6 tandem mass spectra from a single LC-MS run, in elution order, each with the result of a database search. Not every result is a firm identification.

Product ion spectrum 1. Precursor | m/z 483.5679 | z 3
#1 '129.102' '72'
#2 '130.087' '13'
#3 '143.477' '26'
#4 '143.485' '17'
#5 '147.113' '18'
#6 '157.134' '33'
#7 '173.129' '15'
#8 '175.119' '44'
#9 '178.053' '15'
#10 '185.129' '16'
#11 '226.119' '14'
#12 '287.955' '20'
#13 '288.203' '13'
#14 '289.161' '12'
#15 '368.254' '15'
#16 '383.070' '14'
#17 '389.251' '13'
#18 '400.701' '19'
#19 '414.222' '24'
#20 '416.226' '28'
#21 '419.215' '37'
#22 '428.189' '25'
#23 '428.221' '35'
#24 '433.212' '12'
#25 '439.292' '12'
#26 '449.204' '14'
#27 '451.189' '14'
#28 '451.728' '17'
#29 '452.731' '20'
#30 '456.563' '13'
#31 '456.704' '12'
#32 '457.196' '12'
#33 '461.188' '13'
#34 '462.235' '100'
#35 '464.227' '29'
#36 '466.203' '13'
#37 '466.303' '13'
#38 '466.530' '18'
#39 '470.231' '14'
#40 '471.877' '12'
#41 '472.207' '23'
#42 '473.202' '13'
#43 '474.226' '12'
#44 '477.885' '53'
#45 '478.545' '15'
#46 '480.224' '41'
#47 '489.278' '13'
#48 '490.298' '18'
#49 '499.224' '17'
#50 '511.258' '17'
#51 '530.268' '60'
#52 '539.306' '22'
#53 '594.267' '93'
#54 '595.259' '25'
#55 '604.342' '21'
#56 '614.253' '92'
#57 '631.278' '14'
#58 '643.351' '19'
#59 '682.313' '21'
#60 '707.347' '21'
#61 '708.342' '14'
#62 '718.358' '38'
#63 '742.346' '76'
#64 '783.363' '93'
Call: [Acetyl]-RNDADKINAM[Oxidation]SR - 80%; something unlisted - 20%
Labelled peaks: 462.235: precursor-64^3+, 594.267: y5, 614.253: b5, 742.346: b6, 530.268: y5-64, 175.119: y1, 480.224: y4, 419.215: b7-18^2+, 428.221: b7^2+, 416.226: y4-64, 428.189: b3, 707.347: y6, 643.351: y6-64, 499.224: b4, 511.258: y9^2+

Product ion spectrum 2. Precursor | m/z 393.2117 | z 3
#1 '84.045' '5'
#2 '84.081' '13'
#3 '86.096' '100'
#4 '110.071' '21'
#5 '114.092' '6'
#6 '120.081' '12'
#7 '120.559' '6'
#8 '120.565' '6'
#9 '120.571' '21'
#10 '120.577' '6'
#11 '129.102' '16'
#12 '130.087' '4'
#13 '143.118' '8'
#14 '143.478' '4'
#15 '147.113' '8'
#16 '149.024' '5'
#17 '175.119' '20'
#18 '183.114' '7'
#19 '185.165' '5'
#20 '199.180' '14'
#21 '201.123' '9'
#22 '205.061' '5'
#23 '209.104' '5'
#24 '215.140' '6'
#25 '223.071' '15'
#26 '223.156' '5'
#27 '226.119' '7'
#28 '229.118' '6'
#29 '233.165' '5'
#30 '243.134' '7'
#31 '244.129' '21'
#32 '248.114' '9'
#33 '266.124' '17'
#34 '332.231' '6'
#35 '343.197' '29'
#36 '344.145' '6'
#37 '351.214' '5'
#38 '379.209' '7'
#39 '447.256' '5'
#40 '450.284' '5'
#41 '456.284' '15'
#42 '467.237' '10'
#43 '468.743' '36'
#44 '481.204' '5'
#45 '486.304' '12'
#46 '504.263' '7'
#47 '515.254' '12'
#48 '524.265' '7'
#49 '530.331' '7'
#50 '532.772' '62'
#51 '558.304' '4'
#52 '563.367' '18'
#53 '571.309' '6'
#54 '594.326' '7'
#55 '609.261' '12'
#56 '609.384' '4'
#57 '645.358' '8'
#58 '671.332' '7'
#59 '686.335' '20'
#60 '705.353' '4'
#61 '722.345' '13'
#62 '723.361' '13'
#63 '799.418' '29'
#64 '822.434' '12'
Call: IGAHIDDIVN[Ammonia-loss]K - 75%; something unlisted - 25%
Labelled peaks: 86.096: imm. L/I, 532.772: y10^2+, 468.743: y8^2+, 343.197: y3, 799.418: y7, 244.129: y2, 110.071: imm. H, 686.335: y6, 266.124: GAH internal, 129.102: y1-18, 456.284: y4, 722.345: b7, 84.081: imm. K-17, 201.123: ID-28 internal, 147.113: y1, 143.118: a2, 504.263: y9^2+, 226.119: y2-18, 379.209: b4, 344.145: IDD internal, 571.309: y5, 229.118: ID internal, 209.104: AH internal, 351.214: a4, 481.204: HIDD internal, 130.087: y1-17

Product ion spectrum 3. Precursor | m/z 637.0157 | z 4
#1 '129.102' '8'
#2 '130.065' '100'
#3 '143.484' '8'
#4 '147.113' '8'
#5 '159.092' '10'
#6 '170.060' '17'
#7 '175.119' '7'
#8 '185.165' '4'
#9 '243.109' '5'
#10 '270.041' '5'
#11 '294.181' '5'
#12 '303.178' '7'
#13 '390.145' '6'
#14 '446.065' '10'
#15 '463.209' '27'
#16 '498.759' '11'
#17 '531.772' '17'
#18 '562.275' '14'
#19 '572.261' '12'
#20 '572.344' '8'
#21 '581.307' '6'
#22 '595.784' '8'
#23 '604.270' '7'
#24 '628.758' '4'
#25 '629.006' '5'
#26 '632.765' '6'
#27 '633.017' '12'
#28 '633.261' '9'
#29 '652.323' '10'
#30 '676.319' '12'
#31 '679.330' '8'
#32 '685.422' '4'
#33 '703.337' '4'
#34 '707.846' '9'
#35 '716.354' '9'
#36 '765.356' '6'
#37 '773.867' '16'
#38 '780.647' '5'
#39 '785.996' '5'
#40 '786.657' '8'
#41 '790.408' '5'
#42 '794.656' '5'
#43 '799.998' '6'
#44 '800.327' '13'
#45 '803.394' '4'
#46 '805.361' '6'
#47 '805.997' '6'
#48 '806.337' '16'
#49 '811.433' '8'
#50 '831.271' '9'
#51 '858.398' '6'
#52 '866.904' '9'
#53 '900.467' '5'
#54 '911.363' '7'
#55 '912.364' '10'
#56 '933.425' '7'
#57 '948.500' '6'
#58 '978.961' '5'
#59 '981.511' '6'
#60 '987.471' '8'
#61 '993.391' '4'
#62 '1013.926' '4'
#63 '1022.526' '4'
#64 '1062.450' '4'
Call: QNM[Oxidation]QLEWDQLKEQENVC[Carbamidomethyl]QR with an iron(III) ion in place of three protons (+52.911 Da) (unlocalised) - 85%; something unlisted - 15%
Labelled peaks: 463.209: y3, 806.337: y18^3+, 562.275: y4, 800.327: y12^2+, 676.319: y5, 633.017: precursor-17^4+ isotope, 652.323: y10^2+, 159.092: imm. W, 707.846: y11-17^2+, 716.354: y11^2+, 595.784: y9^2+, 303.178: y2, 933.425: y7, 175.119: y1, 805.361: y6, 632.765: precursor-17^4+, 390.145: b3, 243.109: b2, 1062.450: y8

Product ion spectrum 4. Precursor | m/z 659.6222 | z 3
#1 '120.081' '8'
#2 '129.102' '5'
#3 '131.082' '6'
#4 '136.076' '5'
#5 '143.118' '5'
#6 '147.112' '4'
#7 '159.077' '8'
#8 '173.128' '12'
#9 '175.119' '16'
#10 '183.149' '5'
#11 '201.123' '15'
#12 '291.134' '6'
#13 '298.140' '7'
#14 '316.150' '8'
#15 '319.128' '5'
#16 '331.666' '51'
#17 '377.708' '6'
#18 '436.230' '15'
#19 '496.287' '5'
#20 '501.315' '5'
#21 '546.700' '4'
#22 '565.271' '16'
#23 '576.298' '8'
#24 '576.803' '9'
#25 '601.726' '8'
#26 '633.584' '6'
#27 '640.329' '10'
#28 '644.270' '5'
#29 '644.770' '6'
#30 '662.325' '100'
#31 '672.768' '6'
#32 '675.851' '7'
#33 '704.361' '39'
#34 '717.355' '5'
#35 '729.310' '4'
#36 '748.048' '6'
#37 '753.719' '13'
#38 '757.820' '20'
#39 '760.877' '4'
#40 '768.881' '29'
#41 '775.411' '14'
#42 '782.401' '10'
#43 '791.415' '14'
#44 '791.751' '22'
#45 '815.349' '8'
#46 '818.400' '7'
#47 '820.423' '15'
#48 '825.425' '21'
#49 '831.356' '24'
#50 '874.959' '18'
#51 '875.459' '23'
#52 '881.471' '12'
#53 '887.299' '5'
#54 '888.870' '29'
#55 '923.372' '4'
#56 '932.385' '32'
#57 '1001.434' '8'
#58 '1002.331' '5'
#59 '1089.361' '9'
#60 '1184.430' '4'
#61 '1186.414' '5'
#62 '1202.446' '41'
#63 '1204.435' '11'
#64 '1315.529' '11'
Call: LSDFGLDDDSDLPEFNR and a sodium ion in place of a proton (+21.982 Da), position not fixed by the fragments - 90%
Labelled peaks: 662.325: y5, 331.666: y5^2+, 1202.446: b11, 932.385: y16^2+, 888.870: y15^2+, 831.356: y14^2+, 757.820: y13^2+, 565.271: y4, 175.119: y1, 201.123: b2, 436.230: y3, 775.411: y6, 173.128: a2, 1315.529: b12, 120.081: imm. F, 316.150: b3, 298.140: b3-18, 672.768: y11^2+, 729.310: y12^2+, 1184.430: b11-18, 923.372: y16-18^2+

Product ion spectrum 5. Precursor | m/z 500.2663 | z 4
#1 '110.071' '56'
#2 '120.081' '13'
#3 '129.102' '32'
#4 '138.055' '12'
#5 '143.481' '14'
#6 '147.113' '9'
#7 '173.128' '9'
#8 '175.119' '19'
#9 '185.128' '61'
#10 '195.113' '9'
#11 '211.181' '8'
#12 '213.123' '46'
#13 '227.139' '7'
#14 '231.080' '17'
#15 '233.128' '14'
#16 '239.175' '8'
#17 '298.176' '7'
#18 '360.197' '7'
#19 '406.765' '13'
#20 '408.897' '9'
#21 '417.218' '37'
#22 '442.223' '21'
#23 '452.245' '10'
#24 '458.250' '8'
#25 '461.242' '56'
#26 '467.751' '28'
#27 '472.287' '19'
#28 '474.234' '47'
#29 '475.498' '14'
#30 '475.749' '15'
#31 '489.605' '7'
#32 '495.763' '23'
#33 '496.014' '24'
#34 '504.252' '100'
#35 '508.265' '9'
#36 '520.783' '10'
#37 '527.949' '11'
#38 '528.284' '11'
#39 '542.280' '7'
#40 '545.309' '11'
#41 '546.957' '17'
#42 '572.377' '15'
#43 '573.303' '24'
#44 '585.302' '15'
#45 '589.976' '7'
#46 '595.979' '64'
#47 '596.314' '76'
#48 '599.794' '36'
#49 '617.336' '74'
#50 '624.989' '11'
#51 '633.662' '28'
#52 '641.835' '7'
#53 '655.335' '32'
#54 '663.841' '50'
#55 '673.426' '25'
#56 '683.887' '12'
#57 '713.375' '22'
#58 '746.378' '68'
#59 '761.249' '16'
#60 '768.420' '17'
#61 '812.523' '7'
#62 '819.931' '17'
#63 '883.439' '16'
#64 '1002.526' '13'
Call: [Delta:H(2)C(2)]-VSFGGVVKDSLHELSGGQR - 85%; something unlisted - 15%
Labelled peaks: 504.252: y5, 596.314: y17^3+ isotope, 617.336: y6, 746.378: y7, 595.979: y17^3+, 185.128: a2, 110.071: imm. H, 461.242: b13^3+, 663.841: y12^2+, 474.234: b5, 213.123: b2, 599.794: y11^2+, 496.014: precursor-17^4+, 573.303: b6, 495.763: precursor-18^4+, 713.375: y13^2+, 442.223: y8^2+, 175.119: y1, 546.957: b16^3+, 819.931: b16^2+, 883.439: y8, 120.081: imm. F, 1002.526: b10, 528.284: b15^3+ isotope, 545.309: a6, 624.989: y18^3+, 527.949: b15^3+, 195.113: b2-18, 458.250: b9^2+, 542.280: y10^2+

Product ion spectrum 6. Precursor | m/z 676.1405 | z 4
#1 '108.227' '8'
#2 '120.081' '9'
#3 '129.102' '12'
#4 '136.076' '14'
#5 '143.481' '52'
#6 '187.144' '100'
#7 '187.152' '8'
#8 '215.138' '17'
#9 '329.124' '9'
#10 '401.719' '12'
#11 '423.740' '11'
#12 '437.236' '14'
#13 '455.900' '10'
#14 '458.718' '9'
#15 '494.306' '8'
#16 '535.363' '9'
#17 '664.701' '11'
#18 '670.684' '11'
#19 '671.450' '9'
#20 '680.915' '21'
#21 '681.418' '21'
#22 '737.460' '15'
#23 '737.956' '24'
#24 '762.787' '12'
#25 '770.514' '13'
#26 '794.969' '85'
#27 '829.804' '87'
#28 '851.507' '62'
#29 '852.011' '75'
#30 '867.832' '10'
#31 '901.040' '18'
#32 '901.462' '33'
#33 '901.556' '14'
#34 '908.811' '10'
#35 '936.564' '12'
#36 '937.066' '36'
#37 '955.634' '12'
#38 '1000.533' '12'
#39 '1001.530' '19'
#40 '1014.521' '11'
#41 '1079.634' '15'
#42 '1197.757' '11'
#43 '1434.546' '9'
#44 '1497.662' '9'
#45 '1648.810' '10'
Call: TISDKDGIAVIDLYELK[Carbamidomethyl]VLNALLK - 70%; something unlisted - 30%
Labelled peaks: 187.144: y3^2+, 829.804: y22^3+, 794.969: y13^2+, 852.011: y14^2+ isotope, 851.507: y14^2+, 901.462: b9, 737.956: y12^2+ isotope, 681.418: y18^3+, 680.915: y11^2+, 901.040: y15^2+, 215.138: b2, 737.460: y12^2+, 136.076: imm. Y, 770.514: y7, 129.102: y1-18, 955.634: y8, 936.564: y16^2+, 1000.533: b10, 1197.757: y10, 671.450: y6

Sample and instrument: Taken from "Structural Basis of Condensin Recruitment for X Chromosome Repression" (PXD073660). In terms of species, the sample is from Caenorhabditis elegans. Conditions of this sample: treatment: BS3 cross-linking; dose: 0.5 mM BS3; extract: in-gel trypsin digest of cross-linked bands. The enzyme used for digestion was trypsin. For these measurements the instrument was Orbitrap Ascend.